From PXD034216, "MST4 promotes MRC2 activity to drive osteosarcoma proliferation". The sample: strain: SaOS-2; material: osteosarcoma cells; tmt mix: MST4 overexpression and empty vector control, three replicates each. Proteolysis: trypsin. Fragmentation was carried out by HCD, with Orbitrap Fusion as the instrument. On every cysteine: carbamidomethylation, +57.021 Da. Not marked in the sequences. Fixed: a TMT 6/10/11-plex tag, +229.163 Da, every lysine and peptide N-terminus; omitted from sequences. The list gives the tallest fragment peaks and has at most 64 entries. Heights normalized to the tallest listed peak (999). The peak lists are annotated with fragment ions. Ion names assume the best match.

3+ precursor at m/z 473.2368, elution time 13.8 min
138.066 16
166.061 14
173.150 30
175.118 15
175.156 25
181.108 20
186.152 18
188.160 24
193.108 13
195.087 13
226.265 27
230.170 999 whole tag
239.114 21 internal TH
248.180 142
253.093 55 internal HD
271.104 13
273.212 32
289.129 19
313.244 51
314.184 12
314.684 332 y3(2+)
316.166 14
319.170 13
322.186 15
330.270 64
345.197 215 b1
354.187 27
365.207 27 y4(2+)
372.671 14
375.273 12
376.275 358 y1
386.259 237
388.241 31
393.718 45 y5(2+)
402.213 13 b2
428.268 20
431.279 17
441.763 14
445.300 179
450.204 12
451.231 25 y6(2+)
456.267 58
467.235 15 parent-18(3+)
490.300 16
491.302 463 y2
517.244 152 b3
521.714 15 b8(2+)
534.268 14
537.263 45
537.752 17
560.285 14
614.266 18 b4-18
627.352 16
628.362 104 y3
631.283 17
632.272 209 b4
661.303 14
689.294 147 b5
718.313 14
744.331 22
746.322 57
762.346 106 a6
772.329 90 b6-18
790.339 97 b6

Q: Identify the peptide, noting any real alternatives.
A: N(deam)GDDGTHDK
Match probability: 0.99

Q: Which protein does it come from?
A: Apoptotic chromatin condensation inducer in the nucleus (ACIN1, Q9UKV3), residues 905 to 913.

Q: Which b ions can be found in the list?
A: b1, b2, b3, b4, b5, b6 and b8.

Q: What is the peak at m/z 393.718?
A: m/z 393.718 is assigned as y5(2+), that is, the last 5 residues (GTHDK), charge 2+.

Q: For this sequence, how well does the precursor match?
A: Expected m/z 473.2368; deviation -0.1 ppm.